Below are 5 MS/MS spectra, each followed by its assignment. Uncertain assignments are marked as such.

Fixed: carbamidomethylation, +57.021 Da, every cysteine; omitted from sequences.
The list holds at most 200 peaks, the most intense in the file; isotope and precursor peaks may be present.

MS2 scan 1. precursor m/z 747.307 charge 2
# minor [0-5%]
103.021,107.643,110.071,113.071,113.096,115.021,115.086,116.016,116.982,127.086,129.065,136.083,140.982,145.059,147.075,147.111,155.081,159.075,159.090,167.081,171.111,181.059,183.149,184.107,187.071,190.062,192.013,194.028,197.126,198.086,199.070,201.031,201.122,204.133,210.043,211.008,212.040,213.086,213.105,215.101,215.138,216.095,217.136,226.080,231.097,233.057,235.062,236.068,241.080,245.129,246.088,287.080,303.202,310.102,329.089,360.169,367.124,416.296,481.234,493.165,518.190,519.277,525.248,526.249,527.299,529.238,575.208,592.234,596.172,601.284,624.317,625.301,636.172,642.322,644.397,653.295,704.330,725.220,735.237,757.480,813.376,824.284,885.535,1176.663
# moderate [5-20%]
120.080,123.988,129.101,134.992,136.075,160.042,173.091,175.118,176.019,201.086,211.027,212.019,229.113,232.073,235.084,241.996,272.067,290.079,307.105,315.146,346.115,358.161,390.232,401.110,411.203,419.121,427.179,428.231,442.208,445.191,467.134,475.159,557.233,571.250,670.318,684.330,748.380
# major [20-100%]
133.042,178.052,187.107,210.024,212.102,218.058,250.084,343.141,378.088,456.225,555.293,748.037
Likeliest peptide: DVPNMIVEECGCA
Match confidence: probable
PTMs: only the fixed ones; From protein: Inhibin beta B chain (INHBB, P09529); Protein positions: 395-407
Assignments:
133.042: imm(C(cam))
187.107: a2
215.101: b2
232.073: y2-H2O
250.084: y2
307.105: y3
467.134: y4
529.238: a5
557.233: b5
596.172: y5
642.322: a6
653.295: b6-NH3
670.318: b6
725.220: y6
824.284: y7

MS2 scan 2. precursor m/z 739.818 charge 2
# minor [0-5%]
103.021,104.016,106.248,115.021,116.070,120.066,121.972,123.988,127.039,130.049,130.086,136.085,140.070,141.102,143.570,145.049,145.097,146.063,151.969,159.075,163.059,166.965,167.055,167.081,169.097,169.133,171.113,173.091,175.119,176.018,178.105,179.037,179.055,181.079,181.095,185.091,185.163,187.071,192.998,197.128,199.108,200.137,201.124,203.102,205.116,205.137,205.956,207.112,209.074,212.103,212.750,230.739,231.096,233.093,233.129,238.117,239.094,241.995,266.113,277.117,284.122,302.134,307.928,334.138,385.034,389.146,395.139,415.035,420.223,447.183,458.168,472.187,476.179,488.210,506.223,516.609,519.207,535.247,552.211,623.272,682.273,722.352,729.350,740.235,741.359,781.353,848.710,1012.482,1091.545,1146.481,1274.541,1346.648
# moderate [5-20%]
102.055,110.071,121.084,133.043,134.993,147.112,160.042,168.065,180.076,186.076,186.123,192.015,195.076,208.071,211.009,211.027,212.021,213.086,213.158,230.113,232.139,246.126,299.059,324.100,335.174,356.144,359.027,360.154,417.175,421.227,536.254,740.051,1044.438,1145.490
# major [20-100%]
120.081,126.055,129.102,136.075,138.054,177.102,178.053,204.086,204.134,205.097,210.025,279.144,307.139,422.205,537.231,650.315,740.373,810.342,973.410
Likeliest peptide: GFETAYCIDSMGK
Match confidence: secure
PTMs: only the fixed ones; From protein: N-acetylgalactosaminyltransferase 7 (GALNT7, Q86SF2); Protein positions: 539-551
Assignments:
102.055: imm(E)
120.081: imm(F)
121.084: imm(F) iso1
129.102: y1-H2O
130.086: y1-NH3
133.043: imm(C(cam))
136.075: imm(Y)
145.097: internal TA-CO
147.112: y1
173.091: internal TA
177.102: a2
178.105: a2 iso1
186.123: y2-H2O
203.102: internal ET-CO
204.134: y2
205.097: b2
205.137: y2 iso1
213.086: internal ET-H2O
231.096: internal ET
277.117: internal FE
284.122: internal ETA-H2O
302.134: internal ETA
324.100: internal YC
334.138: b3
335.174: y3
389.146: internal CID
395.139: internal AYC
417.175: b4-H2O
422.205: y4
476.179: internal CIDS
488.210: b5-H2O
506.223: b5
537.231: y5
552.211: internal YCID
650.315: y6
810.342: y7
973.410: y8
1044.438: y9
1145.490: y10
1274.541: y11

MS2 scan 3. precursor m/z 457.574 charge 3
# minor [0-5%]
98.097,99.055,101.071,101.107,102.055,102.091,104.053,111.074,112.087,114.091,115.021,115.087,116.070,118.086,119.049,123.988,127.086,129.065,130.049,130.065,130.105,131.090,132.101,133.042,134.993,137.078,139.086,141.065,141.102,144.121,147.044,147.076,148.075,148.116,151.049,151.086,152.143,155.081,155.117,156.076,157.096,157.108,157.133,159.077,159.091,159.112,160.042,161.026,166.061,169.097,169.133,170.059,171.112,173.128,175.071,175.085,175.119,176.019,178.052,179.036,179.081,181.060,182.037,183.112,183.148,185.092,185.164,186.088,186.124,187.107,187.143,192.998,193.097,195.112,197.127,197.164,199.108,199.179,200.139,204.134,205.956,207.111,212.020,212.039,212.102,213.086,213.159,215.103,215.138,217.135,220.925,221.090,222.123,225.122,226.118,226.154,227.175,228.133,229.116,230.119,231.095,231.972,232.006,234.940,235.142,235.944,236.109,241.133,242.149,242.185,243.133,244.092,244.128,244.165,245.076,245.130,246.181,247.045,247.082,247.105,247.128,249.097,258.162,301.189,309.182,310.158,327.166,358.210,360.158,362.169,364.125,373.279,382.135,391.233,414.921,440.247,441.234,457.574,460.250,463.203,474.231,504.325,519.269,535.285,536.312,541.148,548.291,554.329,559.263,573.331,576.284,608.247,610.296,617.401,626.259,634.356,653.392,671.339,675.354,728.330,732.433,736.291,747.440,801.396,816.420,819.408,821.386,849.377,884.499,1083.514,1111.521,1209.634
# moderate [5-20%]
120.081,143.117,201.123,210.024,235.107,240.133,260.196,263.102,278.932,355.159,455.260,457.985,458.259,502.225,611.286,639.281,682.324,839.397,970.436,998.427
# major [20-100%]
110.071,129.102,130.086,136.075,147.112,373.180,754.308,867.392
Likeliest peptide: RTDEHDLMLLK
Match confidence: secure
PTMs: none; From protein: Kallikrein-10 (KLK10, O43240); Protein positions: 132-142
Assignments:
101.107: imm(K)
102.055: imm(E)
104.053: imm(M)
110.071: imm(H)
111.074: imm(H) iso1
112.087: imm(R-NH3)
129.102: y1-H2O
130.086: y1-NH3
131.090: y1-NH3 iso1
147.112: y1
148.116: y1 iso1
187.143: y3²⁺
199.179: internal LL-CO
201.123: internal DL-CO
217.135: internal LM-CO
227.175: internal LL
229.116: internal DL
230.119: internal DL iso1
241.133: b2-NH3
242.185: y2-H2O
245.076: internal DE
245.130: internal LM
260.196: y2
358.210: y6-NH3²⁺
360.158: internal DLM
364.125: internal DEH-H2O
373.180: b3
373.279: y3
382.135: internal DEH
457.574: precursor³⁺
474.231: a4
502.225: b4
504.325: y4
611.286: a5
617.401: y5
639.281: b5
732.433: y6
736.291: b6-H2O
754.308: b6
839.397: a7
849.377: b7-H2O
867.392: b7
970.436: a8
998.427: b8
1083.514: a9
1111.521: b9

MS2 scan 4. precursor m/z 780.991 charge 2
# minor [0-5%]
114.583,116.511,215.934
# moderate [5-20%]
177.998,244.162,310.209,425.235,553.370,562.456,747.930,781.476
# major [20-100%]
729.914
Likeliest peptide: EVVPEKKVPLVVPK
Match confidence: uncertain
Assignments:
244.162: y2
425.235: b4

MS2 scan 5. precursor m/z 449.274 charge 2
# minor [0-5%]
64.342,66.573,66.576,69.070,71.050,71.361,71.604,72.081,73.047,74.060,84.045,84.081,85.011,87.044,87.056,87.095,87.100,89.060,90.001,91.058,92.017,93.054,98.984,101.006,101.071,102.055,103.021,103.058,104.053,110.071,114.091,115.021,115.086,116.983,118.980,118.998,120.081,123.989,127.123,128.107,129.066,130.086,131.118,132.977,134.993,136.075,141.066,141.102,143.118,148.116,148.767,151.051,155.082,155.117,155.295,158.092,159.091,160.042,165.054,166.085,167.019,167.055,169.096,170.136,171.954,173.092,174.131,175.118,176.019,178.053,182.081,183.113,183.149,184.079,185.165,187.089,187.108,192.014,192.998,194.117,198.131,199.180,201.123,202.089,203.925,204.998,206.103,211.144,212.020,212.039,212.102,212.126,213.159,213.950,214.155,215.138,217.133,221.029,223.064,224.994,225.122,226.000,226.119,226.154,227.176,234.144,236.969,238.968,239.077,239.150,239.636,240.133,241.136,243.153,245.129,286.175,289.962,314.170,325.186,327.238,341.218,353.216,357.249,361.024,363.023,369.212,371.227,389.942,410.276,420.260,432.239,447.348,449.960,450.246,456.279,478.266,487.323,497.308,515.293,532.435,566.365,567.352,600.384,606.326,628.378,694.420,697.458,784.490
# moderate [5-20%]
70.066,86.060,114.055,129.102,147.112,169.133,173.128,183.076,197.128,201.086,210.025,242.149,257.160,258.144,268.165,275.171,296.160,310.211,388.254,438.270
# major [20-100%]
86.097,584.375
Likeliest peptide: [Acetyl]-ASLPVLQK
Match confidence: secure
PTMs: acetylation on the N-terminus; From protein: Sialidase-2 (NEU2, Q9Y3R4); Protein positions: 2-9
Assignments:
70.066: imm(P)
72.081: imm(V)
84.045: imm(Q-NH3)
84.081: imm(K-NH3)
86.060: a1
86.097: imm(L/I)
101.071: imm(Q)
114.055: b1
129.102: y1-H2O
130.086: y1-NH3
147.112: y1
148.116: y1 iso1
169.133: internal PV-CO
170.136: internal PV-CO iso1
173.092: a2
173.128: internal SL-CO
174.131: internal SL-CO iso1
183.076: b2-H2O
183.113: internal SL-H2O
183.149: internal LP-CO
184.079: b2-H2O iso1
185.165: internal VL-CO
197.128: internal PV
198.131: internal PV iso1
201.086: b2
201.123: internal SL
202.089: b2 iso1
211.144: internal LP
213.159: internal VL
214.155: internal LQ-CO
242.149: internal LQ
243.153: internal LQ iso1
257.160: y2-H2O
258.144: y2-NH3
275.171: y2
286.175: a3
296.160: b3-H2O
310.211: internal LPV
314.170: b3
341.218: internal VLQ
371.227: y3-NH3
388.254: y3
438.270: internal PVLQ
487.323: y4
567.352: y5-NH3
584.375: y5
697.458: y6
784.490: y7

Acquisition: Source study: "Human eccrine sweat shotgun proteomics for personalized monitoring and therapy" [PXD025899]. Organism of origin: Homo sapiens. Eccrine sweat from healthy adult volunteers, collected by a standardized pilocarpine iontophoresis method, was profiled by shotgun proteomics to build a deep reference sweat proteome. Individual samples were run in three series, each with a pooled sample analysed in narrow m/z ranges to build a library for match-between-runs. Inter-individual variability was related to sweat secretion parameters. The protease used was trypsin. Acquired on Q Exactive Plus. Charge deconvolution was applied to those fragments whose charge was readable.